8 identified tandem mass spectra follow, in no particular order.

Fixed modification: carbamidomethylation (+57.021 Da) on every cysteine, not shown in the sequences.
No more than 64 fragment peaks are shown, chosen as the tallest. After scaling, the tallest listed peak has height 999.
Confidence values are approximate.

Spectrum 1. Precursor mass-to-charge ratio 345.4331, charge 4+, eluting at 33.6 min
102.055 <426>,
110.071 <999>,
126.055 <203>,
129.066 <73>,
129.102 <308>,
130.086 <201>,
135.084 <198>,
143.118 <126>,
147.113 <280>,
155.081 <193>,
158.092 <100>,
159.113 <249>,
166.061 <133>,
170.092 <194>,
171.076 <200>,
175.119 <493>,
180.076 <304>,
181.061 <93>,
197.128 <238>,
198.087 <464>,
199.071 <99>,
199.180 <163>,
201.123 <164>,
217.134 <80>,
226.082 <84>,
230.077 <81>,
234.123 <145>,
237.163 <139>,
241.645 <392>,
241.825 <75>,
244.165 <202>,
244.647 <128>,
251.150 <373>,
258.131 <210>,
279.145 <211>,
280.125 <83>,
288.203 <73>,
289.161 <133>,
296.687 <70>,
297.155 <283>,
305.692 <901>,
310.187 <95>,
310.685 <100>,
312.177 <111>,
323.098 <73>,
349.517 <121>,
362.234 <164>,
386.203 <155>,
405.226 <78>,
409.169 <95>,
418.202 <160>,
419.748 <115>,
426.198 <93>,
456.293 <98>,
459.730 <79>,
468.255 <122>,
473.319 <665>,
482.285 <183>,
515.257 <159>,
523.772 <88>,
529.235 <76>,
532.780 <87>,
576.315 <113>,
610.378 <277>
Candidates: {"[Gln->pyro-Glu]-QSVENDIHGLRK": "99%"}
Formula: C58H95N19O20
Error: +2.3 ppm
Backbone bonds with an ion: 6 of 11
Matched peaks: 102.055 -> E immonium; 110.071 -> H immonium; 129.102 -> y1-H2O+; 130.086 -> y1-NH3+; 147.113 -> y1+; 171.076 -> a2+; 181.061 -> b2-H2O+; 199.071 -> b2+; 237.163 -> y4++; 241.825 -> y6+++; 280.125 -> b3-H2O+; 305.692 -> y5++; 362.234 -> y6++; 409.169 -> b4-H2O+; 419.748 -> y7++; 456.293 -> y4-NH3+; 468.255 -> y8-NH3++; 473.319 -> y4+; 532.780 -> y9-NH3++; 610.378 -> y5+

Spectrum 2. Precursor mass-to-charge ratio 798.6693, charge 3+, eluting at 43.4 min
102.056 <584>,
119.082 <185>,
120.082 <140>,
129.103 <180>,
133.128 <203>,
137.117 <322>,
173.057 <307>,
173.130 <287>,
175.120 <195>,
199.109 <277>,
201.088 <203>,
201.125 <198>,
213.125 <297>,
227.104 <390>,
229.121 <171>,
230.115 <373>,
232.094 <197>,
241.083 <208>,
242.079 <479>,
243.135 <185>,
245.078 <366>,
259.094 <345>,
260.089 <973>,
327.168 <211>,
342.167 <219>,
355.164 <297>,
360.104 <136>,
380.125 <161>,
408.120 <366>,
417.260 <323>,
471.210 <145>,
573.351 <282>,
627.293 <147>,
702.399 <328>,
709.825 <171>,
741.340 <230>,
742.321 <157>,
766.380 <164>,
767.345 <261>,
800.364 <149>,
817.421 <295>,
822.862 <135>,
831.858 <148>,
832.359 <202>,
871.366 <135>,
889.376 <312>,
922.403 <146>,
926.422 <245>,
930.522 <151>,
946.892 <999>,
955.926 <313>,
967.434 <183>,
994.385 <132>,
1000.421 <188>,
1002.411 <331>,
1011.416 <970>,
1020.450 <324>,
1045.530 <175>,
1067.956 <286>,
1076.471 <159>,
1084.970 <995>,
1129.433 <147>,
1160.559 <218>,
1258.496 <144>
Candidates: {"DGSLEDDEDEEDDLDEGVGGKR": "99%"}
Formula: C93H144N26O48
Error: +9.8 ppm
Backbone bonds with an ion: 15 of 21
Matched peaks: 102.056 -> E immonium; 173.057 -> b2+; 173.130 -> int(SL-CO); 175.120 -> y1+; 201.125 -> int(SL); 229.121 -> int(DL); 232.094 -> a3+; 241.083 -> int(EE-H2O); 242.079 -> b3-H2O+; 243.135 -> int(LE); 245.078 -> int(ED); 259.094 -> int(EE); 260.089 -> b3+; 355.164 -> b4-H2O+; 360.104 -> int(EDD); 417.260 -> y4+; 573.351 -> y6+; 702.399 -> y7+; 709.825 -> y13++; 767.345 -> y14++; 817.421 -> y8+; 822.862 -> y15-H2O++; 831.858 -> y15++; 832.359 -> y15++ iso1; 889.376 -> y16++; 946.892 -> y17++; 1002.411 -> y18-H2O++; 1011.416 -> y18++; 1045.530 -> y10+; 1067.956 -> y19++; 1160.559 -> y11+

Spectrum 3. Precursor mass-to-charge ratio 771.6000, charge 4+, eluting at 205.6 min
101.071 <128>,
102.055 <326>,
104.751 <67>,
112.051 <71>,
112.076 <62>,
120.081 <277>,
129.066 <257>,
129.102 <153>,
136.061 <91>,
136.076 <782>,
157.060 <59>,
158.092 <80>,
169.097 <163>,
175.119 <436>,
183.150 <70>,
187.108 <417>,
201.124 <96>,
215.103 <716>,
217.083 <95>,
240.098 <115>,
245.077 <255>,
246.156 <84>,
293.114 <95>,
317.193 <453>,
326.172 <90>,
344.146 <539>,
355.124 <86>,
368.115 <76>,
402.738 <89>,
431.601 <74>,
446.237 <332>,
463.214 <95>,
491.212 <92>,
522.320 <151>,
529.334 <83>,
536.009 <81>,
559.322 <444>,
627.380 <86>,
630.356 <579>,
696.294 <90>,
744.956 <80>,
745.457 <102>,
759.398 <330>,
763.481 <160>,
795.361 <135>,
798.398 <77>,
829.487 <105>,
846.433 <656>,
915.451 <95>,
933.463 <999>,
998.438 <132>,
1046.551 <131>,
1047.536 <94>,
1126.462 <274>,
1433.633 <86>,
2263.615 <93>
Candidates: {"VDEFPLCGHMVSDEYEQLSSEALEAAR with an M+1 precursor": "90%"}
Formula: C131H200N34O48S2
Backbone bonds with an ion: 13 of 26
Matched peaks: 101.071 -> Q immonium; 102.055 -> E immonium; 120.081 -> F immonium; 136.076 -> Y immonium; 158.092 -> y1-NH3+; 175.119 -> y1+; 187.108 -> a2+; 201.124 -> int(LS); 215.103 -> b2+; 217.083 -> int(SE); 245.077 -> int(DE); 246.156 -> y2+; 293.114 -> int(EY); 317.193 -> y3+; 344.146 -> b3+; 446.237 -> y4+; 491.212 -> b4+; 559.322 -> y5+; 630.356 -> y6+; 696.294 -> int(PLCGHM); 759.398 -> y7+; 846.433 -> y8+; 915.451 -> y9-H2O+; 933.463 -> y9+; 1046.551 -> y10+

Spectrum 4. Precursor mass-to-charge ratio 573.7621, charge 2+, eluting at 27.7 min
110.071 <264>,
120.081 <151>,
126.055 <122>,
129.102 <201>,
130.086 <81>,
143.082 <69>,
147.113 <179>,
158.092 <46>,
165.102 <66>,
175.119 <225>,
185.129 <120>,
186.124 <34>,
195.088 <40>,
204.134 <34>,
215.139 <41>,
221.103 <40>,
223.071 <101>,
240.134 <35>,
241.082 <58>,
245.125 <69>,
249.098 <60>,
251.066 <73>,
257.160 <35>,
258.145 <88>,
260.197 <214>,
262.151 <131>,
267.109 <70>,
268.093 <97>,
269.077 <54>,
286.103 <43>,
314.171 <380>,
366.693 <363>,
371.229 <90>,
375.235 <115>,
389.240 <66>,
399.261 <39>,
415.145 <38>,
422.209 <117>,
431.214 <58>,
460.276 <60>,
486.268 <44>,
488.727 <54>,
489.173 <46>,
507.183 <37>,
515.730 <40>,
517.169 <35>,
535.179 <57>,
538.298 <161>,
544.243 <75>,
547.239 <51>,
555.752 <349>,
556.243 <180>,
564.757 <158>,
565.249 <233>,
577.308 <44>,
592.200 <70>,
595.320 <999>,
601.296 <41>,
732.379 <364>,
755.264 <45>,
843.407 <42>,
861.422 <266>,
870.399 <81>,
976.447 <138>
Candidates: {"[Acetyl]-QDEHGYISR": "99%"}
Formula: C48H71N15O18
Error: -0.4 ppm
Backbone bonds with an ion: 8 of 8
Matched peaks: 110.071 -> H immonium; 143.082 -> a1+; 158.092 -> y1-NH3+; 175.119 -> y1+; 195.088 -> int(HG); 245.125 -> y2-NH3+; 249.098 -> int(EH-H2O); 262.151 -> y2+; 267.109 -> int(EH); 268.093 -> b2-H2O+; 269.077 -> b2-NH3+; 286.103 -> b2+; 366.693 -> y6++; 375.235 -> y3+; 415.145 -> b3+; 422.209 -> y7-H2O++; 431.214 -> y7++; 488.727 -> y8++; 535.179 -> b4-NH3+; 538.298 -> y4+; 564.757 -> precursor-H2O++; 565.249 -> precursor-NH3++; 577.308 -> y5-H2O+; 592.200 -> b5-NH3+; 595.320 -> y5+; 732.379 -> y6+; 755.264 -> b6-NH3+; 843.407 -> y7-H2O+; 861.422 -> y7+; 976.447 -> y8+

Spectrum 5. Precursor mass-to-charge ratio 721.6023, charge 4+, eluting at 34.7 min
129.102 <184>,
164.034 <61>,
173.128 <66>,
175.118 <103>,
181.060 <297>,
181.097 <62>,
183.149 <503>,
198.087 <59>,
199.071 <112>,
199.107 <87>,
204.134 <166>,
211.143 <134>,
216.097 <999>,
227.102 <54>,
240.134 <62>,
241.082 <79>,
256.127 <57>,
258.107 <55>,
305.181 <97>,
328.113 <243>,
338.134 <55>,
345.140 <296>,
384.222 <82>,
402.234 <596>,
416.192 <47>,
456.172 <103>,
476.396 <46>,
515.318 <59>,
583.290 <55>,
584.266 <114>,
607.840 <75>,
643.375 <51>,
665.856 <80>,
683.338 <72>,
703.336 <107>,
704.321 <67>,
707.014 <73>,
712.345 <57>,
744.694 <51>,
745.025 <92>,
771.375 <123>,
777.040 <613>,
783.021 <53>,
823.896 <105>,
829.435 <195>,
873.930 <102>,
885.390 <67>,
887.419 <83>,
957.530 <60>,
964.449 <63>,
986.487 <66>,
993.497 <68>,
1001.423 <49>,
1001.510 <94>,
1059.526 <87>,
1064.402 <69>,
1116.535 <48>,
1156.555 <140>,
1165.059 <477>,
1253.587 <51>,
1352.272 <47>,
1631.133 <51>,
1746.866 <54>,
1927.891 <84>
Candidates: {"SQEPIPDDQKVSDDDKEKGEGALPTGK": "99%"}
Formula: C120H195N33O49
Error: +0.7 ppm
Backbone bonds with an ion: 14 of 26
Matched peaks: 129.102 -> y1-H2O+; 181.097 -> int(PT-H2O); 183.149 -> int(PI-CO); 198.087 -> b2-H2O+; 199.071 -> b2-NH3+; 199.107 -> int(PT); 204.134 -> y2+; 211.143 -> int(PI); 216.097 -> b2+; 227.102 -> int(EP); 256.127 -> int(PTG); 258.107 -> int(QE); 305.181 -> y3+; 328.113 -> b3-NH3+; 345.140 -> b3+; 384.222 -> y4-H2O+; 402.234 -> y4+; 456.172 -> int(PDDQ); 515.318 -> y5+; 584.266 -> int(PDDQK); 607.840 -> y12++; 643.375 -> y7+; 683.338 -> int(PDDQKV); 744.694 -> y21+++; 745.025 -> y21+++ iso1; 771.375 -> y15-H2O++; 777.040 -> y22+++; 823.896 -> y16++; 829.435 -> y9+; 957.530 -> y10+; 1001.510 -> y19++; 1116.535 -> y21++; 1156.555 -> y22-NH3++; 1165.059 -> y22++

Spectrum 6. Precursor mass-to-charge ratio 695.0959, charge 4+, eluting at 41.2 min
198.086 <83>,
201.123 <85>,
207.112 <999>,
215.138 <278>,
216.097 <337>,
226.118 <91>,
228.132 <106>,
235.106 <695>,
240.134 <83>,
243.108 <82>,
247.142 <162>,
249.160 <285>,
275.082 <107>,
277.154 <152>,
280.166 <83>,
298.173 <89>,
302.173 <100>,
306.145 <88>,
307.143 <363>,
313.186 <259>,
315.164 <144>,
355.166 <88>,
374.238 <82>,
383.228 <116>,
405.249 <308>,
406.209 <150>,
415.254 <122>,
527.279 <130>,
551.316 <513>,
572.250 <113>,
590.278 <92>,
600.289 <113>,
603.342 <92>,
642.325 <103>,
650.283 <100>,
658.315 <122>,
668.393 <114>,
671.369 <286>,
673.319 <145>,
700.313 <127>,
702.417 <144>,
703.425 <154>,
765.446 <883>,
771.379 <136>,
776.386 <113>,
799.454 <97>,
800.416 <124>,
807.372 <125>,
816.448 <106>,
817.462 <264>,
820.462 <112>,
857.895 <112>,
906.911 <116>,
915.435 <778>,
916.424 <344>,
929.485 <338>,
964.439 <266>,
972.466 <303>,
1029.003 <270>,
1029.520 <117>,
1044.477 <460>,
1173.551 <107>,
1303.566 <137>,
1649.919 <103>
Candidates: {"YAATSQVLLPSKDVMQGTDEHVVCK with an M+1 precursor": "85%"}
Formula: C119H194N32O40S2
Backbone bonds with an ion: 8 of 24
Matched peaks: 207.112 -> a2+; 235.106 -> b2+; 280.166 -> int(LPS-H2O); 298.173 -> int(LPS); 306.145 -> b3+; 307.143 -> y2+; 313.186 -> int(PSK); 315.164 -> int(SQV); 406.209 -> y3+; 527.279 -> int(PSKDV); 771.379 -> y6+; 857.895 -> y15-H2O++; 906.911 -> y16-NH3++; 915.435 -> y16++; 1044.477 -> y9+; 1303.566 -> y11+

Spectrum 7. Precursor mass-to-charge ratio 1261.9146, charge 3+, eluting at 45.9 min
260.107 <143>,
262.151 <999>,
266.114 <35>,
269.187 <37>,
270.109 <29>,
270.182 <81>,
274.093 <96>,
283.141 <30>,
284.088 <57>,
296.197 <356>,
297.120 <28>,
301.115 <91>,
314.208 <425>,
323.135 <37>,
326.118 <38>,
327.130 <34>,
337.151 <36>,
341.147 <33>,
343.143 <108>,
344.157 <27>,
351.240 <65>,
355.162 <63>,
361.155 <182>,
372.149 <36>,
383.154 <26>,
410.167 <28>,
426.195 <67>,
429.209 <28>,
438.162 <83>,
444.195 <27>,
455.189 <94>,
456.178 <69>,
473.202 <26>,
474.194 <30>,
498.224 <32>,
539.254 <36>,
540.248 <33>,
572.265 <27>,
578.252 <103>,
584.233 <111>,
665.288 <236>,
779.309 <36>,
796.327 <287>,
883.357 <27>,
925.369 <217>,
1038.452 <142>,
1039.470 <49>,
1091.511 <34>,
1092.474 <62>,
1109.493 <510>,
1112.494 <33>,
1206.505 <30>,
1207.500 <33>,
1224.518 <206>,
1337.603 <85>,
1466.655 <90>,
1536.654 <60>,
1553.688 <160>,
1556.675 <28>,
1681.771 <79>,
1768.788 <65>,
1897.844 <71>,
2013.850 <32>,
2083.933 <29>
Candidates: {"LVTMQTAGNEVELENAADESKSEIDALEMSSNDSR": "90%"}
Formula: C152H251N43O65S2
Error: +3.2 ppm
Backbone bonds with an ion: 16 of 34
Matched peaks: 260.107 -> int(MQ); 262.151 -> y2+; 296.197 -> b3-H2O+; 301.115 -> int(GNE); 314.208 -> b3+; 343.143 -> int(TMQ-H2O); 344.157 -> int(TAGN); 361.155 -> int(TMQ); 372.149 -> int(AGNE); 474.194 -> y4-NH3+; 578.252 -> y5+; 665.288 -> y6+; 779.309 -> y7-NH3+; 796.327 -> y7+; 925.369 -> y8+; 1038.452 -> y9+; 1092.474 -> y10-NH3+; 1109.493 -> y10+; 1206.505 -> y11-H2O+; 1207.500 -> y11-NH3+; 1224.518 -> y11+; 1337.603 -> y12+; 1466.655 -> y13+; 1536.654 -> y14-NH3+; 1553.688 -> y14+; 1681.771 -> y15+; 1768.788 -> y16+; 1897.844 -> y17+; 2083.933 -> y19+

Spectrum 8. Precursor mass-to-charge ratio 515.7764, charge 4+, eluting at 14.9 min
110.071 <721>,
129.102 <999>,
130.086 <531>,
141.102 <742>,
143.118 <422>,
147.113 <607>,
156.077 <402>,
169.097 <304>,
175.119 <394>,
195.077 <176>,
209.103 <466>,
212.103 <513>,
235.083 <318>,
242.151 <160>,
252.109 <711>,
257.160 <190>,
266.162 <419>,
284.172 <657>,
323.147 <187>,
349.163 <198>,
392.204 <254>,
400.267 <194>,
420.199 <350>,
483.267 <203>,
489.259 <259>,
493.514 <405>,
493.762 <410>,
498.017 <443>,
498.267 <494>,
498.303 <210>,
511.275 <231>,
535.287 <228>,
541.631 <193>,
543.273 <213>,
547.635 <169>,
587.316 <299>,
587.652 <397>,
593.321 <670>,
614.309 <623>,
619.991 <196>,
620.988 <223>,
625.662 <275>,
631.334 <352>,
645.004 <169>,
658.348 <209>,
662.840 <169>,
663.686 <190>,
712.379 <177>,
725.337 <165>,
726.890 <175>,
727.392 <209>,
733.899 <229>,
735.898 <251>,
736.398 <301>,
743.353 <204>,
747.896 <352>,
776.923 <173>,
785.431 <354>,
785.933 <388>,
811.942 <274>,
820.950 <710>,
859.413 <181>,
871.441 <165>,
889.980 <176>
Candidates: {"APNHAVVTRKDKEACVHK": "99%"}
Formula: C87H146N30O26S
Error: +1.0 ppm
Backbone bonds with an ion: 12 of 17
Matched peaks: 110.071 -> H immonium; 129.102 -> y1-H2O+; 130.086 -> y1-NH3+; 141.102 -> a2+; 147.113 -> y1+; 169.097 -> b2+; 209.103 -> int(HA); 212.103 -> int(PN); 252.109 -> int(NH); 266.162 -> y2-H2O+; 284.172 -> y2+; 323.147 -> int(NHA); 349.163 -> int(PNH); 392.204 -> a4+; 420.199 -> b4+; 498.017 -> y17++++; 498.267 -> y17++++ iso1; 511.275 -> precursor-H2O++++; 543.273 -> y4+; 547.635 -> y14+++; 593.321 -> y15+++; 614.309 -> y5+; 631.334 -> y16+++; 663.686 -> y17+++; 725.337 -> y6-H2O+; 726.890 -> y12-H2O++; 727.392 -> y12-H2O++ iso1; 735.898 -> y12++; 736.398 -> y12++ iso1; 743.353 -> y6+; 776.923 -> y13-NH3++; 785.431 -> y13++; 785.933 -> y13++ iso1; 811.942 -> y14-H2O++; 820.950 -> y14++; 871.441 -> y7+

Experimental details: Sample organism: Homo sapiens. Enzyme used for proteolysis: trypsin. Dissociation method: HCD.